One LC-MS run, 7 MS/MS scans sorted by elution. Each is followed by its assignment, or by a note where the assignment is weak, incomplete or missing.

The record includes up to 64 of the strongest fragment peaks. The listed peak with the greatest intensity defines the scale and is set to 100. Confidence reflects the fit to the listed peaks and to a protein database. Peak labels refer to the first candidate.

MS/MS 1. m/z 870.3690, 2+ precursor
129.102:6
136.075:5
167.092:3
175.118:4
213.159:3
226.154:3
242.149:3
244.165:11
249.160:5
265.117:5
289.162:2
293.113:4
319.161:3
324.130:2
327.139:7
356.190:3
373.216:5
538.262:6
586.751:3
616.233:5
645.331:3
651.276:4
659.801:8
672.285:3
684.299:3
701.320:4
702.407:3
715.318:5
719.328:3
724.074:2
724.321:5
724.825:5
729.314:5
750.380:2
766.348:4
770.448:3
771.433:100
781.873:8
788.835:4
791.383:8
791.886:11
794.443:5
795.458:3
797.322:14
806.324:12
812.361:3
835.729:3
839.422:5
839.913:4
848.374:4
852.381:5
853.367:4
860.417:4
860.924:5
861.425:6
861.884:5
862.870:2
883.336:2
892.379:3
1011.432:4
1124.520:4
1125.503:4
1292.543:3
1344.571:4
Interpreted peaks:
m/z 319.161: y3
m/z 719.328: y6
m/z 848.374: y7
m/z 1011.432: y8
m/z 1124.520: y9
m/z 659.801: y10(2+)
m/z 724.321: y11(2+)
m/z 788.835: y12(2+)
m/z 293.113: b2
m/z 616.233: b4
m/z 729.314: b5
m/z 892.379: b6
m/z 1292.543: b9
m/z 797.322: b12(2+)
m/z 129.102: y1-H2O
m/z 701.320: y6-H2O
m/z 715.318: y11-H2O(2+)
m/z 265.117: a2
m/z 136.075: imm(Y)
m/z 724.825: y11(2+) isotope
First choice: YEEH(cam)LYERDEGDK (0.75)

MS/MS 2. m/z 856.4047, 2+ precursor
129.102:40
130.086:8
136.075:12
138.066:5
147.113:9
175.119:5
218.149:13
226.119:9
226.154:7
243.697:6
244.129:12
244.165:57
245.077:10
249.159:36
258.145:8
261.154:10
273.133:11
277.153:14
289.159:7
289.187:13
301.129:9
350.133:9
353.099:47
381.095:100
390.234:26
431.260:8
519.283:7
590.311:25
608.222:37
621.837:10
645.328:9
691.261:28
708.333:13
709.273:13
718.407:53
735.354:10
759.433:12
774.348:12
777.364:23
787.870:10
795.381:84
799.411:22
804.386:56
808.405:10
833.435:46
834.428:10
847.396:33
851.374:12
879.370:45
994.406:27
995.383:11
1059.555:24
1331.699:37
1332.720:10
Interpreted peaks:
m/z 147.113: y1
m/z 218.149: y2
m/z 289.187: y3
m/z 390.234: y4
m/z 519.283: y5
m/z 590.311: y6
m/z 718.407: y7
m/z 833.435: y8
m/z 1331.699: y14
m/z 787.870: y15(2+)
m/z 381.095: b2
m/z 608.222: b5
m/z 709.273: b6
m/z 879.370: b8
m/z 994.406: b9
m/z 129.102: y1-H2O
m/z 130.086: y1-NH3
m/z 691.261: b6-H2O
m/z 774.348: b15-H2O(2+)
m/z 353.099: a2
m/z 851.374: a8
m/z 847.396: p-H2O(2+)
m/z 244.129: internal N(deam)K
m/z 136.075: imm(Y)
First choice: HY(ph)GGLTGLN(deam)KAETAAK (0.90)

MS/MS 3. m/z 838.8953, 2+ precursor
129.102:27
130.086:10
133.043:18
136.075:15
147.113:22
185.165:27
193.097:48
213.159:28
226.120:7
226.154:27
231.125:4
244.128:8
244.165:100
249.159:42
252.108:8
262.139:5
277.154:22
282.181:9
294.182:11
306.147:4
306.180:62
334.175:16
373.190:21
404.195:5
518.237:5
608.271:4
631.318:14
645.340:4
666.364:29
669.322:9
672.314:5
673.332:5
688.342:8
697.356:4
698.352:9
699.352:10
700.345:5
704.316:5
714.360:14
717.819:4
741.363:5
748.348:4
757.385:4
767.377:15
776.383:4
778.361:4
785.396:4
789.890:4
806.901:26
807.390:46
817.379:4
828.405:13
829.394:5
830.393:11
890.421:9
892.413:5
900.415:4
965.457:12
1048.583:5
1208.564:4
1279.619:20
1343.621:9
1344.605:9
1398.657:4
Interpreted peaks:
m/z 147.113: y1
m/z 244.165: y2
m/z 404.195: y3
m/z 518.237: y5
m/z 631.318: y6
m/z 778.361: y7
m/z 892.413: y8
m/z 1343.621: y12
m/z 672.314: y12(2+)
m/z 334.175: b2
m/z 785.396: b6
m/z 129.102: y1-H2O
m/z 130.086: y1-NH3
m/z 226.154: y2-H2O
m/z 714.360: y7-CH4SO
m/z 828.405: y8-CH4SO
m/z 965.457: y9-CH4SO
m/z 1279.619: y12-CH4SO
m/z 767.377: b6-H2O
m/z 193.097: a1
m/z 306.180: a2
m/z 806.901: p-CH4SO(2+)
m/z 830.393: p-NH3(2+)
m/z 133.043: imm(C(cam))
m/z 136.075: imm(Y)
First choice: (cam)-YIADKHNM(ox)LGGC(cam)PK (0.70)

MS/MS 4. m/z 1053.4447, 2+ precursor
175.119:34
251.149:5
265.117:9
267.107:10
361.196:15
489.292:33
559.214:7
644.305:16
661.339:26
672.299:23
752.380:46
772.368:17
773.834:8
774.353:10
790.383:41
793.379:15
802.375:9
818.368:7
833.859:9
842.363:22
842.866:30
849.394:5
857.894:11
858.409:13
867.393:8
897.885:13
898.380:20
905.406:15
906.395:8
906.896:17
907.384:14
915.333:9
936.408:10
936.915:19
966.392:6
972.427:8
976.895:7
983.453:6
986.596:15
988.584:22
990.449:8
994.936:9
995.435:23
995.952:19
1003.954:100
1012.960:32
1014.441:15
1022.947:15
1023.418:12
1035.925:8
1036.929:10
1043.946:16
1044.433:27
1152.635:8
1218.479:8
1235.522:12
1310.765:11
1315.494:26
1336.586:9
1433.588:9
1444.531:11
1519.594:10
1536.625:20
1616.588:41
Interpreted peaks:
m/z 175.119: y1
m/z 361.196: y2
m/z 489.292: y3
m/z 661.339: y5
m/z 790.383: y6
m/z 905.406: y7
m/z 1433.588: y10
m/z 773.834: y11(2+)
m/z 842.363: y12(2+)
m/z 906.896: y13(2+)
m/z 559.214: b4
m/z 672.299: b5
m/z 915.333: b6
m/z 1315.494: b9
m/z 1444.531: b10
m/z 1616.588: b12
m/z 644.305: y5-NH3
m/z 772.368: y6-H2O
m/z 833.859: y12-NH3(2+)
m/z 897.885: y13-H2O(2+)
m/z 898.380: y13-NH3(2+)
m/z 265.117: a2
m/z 1003.954: p-H3PO4(2+)
m/z 1043.946: p-H2O(2+)
m/z 1044.433: p-NH3(2+)
m/z 251.149: internal HL
m/z 267.107: internal EH
m/z 842.866: y12(2+) isotope
First choice: YEEHLY(ph)ERDEGDKWR as its M+1 isotope (0.99)

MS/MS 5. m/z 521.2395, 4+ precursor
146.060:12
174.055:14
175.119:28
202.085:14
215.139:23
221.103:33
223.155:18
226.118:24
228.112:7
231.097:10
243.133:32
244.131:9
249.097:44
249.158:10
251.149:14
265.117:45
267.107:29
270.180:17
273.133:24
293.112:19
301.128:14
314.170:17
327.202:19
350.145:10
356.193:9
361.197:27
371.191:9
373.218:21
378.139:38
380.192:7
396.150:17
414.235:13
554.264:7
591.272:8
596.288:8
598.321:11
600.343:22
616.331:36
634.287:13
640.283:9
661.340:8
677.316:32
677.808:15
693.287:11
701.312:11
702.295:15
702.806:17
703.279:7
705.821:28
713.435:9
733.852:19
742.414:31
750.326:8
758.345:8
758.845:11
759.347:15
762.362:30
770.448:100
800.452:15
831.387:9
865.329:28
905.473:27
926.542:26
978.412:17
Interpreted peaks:
m/z 175.119: y1
m/z 361.197: y2
m/z 661.340: y4
m/z 705.821: y10(2+)
m/z 762.362: y11(2+)
m/z 554.264: y12(3+)
m/z 293.112: b2
m/z 702.295: b11-H2O(2+)
m/z 265.117: a2
First choice: YEEHLYERDEGDK(cam)WR (0.25); or YEEH(cam)LYERDEGDKWR (0.15); or YEEHLYERDE(cam)GDKWR (0.05); or YEEHLYE(cam)RDEGDKWR (0.05)

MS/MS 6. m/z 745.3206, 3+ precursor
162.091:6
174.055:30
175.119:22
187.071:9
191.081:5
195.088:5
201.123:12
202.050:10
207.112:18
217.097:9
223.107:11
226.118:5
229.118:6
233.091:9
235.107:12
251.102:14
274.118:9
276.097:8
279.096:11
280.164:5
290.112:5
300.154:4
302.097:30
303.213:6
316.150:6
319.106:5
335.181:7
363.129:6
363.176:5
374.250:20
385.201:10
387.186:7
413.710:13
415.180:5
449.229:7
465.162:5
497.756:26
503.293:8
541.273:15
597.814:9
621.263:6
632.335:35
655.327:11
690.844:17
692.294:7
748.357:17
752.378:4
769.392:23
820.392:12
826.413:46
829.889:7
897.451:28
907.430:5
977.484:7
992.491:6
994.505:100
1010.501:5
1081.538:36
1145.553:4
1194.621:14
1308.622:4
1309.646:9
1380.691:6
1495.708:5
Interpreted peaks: no ion series assigned
First choice: no confident match

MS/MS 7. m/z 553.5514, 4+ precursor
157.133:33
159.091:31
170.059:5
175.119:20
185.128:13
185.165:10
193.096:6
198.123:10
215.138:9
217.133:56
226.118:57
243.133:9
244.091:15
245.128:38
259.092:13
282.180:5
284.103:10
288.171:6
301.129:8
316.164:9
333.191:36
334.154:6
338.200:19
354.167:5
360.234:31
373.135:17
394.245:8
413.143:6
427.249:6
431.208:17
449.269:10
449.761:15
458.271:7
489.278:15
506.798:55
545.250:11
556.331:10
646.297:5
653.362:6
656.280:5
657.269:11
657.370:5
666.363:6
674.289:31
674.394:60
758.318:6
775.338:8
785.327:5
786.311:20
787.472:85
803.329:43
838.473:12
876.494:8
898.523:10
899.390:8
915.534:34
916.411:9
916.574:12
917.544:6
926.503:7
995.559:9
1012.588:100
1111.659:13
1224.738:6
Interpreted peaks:
m/z 175.119: y1
m/z 360.234: y3
m/z 489.278: y4
m/z 674.394: y5
m/z 787.472: y6
m/z 394.245: y6(2+)
m/z 915.534: y7
m/z 458.271: y7(2+)
m/z 1012.588: y8
m/z 506.798: y8(2+)
m/z 338.200: y8(3+)
m/z 1111.659: y9
m/z 556.331: y9(2+)
m/z 1224.738: y10
m/z 185.128: b2
m/z 282.180: b3
m/z 657.370: y5-NH3
m/z 449.269: y7-H2O(2+)
m/z 449.761: y7-NH3(2+)
m/z 995.559: y8-NH3
m/z 157.133: a2
m/z 198.123: internal PQ-CO
m/z 215.138: internal EI-CO
m/z 217.133: internal PF-CO
m/z 226.118: internal PQ
m/z 243.133: internal EI
m/z 244.091: internal NE
m/z 245.128: internal PF
m/z 259.092: internal EE
m/z 301.129: internal WN
m/z 334.154: internal FW
m/z 373.135: internal NEE
m/z 431.208: internal PFW
m/z 545.250: internal PFWN
m/z 653.362: internal PQIK(cam)E
m/z 674.289: internal PFWNE
m/z 803.329: internal PFWNEE
m/z 159.091: imm(W)
First choice: ALPFWNEEIVPQIK(cam)EGKR (0.75)

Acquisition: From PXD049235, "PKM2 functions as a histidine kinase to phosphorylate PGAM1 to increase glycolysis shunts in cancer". Taxonomy: Homo sapiens. Experimental condition: strain: A549; material: cells; extract: PGAM1 immunoprecipitate, in-gel digest. Digest: trypsin. MS/MS on Q Exactive HF, fragmentation by HCD.